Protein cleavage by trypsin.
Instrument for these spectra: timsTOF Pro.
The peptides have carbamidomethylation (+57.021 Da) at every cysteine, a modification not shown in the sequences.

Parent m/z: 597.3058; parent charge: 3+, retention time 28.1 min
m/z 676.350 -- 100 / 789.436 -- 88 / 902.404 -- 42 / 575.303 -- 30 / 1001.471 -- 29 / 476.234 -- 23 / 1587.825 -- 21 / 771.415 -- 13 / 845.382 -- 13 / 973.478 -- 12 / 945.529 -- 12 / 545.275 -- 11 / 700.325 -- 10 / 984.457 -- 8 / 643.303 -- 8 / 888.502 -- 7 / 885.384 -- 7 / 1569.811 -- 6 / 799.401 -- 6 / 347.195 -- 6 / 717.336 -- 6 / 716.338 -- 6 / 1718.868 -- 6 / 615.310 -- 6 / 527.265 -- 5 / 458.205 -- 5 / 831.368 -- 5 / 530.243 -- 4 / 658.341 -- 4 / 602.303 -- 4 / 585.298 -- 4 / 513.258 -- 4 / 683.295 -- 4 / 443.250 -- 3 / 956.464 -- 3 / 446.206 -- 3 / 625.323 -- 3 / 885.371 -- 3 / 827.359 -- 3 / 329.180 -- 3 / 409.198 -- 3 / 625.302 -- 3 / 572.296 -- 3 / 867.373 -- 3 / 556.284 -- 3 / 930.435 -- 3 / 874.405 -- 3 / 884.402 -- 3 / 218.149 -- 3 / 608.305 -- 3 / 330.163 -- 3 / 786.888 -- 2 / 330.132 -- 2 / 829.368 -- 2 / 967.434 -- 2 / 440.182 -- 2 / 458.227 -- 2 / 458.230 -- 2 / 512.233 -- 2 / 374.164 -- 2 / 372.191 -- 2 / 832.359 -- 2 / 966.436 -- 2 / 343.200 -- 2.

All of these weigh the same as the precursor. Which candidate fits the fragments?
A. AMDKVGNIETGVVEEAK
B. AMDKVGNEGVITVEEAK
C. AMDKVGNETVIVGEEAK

Answer: B

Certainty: 99%
Interpreted peaks: 218.149 is y2; 329.180 is y3-H2O; 330.132 is EEA internal; 330.163 is y3-NH3; 343.200 is DKV internal; 347.195 is y3; 443.250 is ITVE internal; 446.206 is b4; 458.227 is y4-H2O; 476.234 is y4; 527.265 is b5-H2O; 545.275 is b5; 575.303 is y5; 602.303 is b6; 608.305 is b12(2+); 658.341 is y6-H2O; 676.350 is y6; 716.338 is b7; 786.888 is b15(2+); 789.436 is y7; 845.382 is b8; 874.405 is a9; 884.402 is b9-H2O; 885.371 is b9-NH3; 888.502 is y8; 902.404 is b9; 945.529 is y9; 973.478 is a10; 1001.471 is b10; 1569.811 is y15-H2O; 1587.825 is y15; 1718.868 is y16